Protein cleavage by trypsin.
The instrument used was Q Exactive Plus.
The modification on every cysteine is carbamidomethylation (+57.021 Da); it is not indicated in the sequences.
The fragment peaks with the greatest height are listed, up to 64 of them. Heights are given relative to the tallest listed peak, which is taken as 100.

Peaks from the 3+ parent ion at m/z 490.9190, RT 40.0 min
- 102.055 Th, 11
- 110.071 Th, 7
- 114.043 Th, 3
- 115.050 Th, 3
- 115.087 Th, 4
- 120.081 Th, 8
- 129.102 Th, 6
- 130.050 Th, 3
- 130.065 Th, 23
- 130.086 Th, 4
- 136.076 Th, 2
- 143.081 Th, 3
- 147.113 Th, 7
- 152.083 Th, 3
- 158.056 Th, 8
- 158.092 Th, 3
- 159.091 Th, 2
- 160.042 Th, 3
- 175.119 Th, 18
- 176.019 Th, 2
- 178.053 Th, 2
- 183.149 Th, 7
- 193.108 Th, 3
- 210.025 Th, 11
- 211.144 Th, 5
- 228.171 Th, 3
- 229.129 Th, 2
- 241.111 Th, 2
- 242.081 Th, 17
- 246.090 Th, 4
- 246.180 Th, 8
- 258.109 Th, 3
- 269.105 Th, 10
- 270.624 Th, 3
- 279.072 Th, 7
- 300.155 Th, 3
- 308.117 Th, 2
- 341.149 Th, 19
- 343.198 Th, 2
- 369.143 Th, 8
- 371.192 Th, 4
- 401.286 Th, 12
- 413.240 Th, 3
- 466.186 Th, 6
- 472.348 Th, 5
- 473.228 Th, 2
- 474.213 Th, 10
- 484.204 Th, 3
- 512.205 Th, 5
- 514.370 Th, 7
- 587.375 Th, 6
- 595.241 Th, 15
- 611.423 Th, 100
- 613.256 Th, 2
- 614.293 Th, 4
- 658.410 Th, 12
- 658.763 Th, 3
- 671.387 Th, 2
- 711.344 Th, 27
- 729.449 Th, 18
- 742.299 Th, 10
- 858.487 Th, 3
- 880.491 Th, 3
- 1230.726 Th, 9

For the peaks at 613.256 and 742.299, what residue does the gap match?
Gap of 129.043 observed, consistent with residue mass 129.043 for glutamate (E).

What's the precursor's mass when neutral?
The calculation (m/z − 1.00728) × 3 returns 1469.735 Da.

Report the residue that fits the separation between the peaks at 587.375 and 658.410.
The spacing comes out at 71.035. That corresponds to alanine (A), residue mass 71.037.

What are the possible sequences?
HMGWTEAADLIVK (high)

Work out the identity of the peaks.
ion	m/z
imm E	102.055
imm H	110.071
y1-H2O	129.102
y1-NH3	130.086
y1	147.113
imm W	159.091
y2-H2O	228.171
a2	241.111
y2	246.180
internal AAD	258.109
b2	269.105
internal ADL	300.155
b3-H2O	308.117
internal AADL	371.192
internal ADLI	413.240
y4	472.348
b4	512.205
y5	587.375
b5-H2O	595.241
b5	613.256
y6	658.410
y7	729.449
b6	742.299
y8	858.487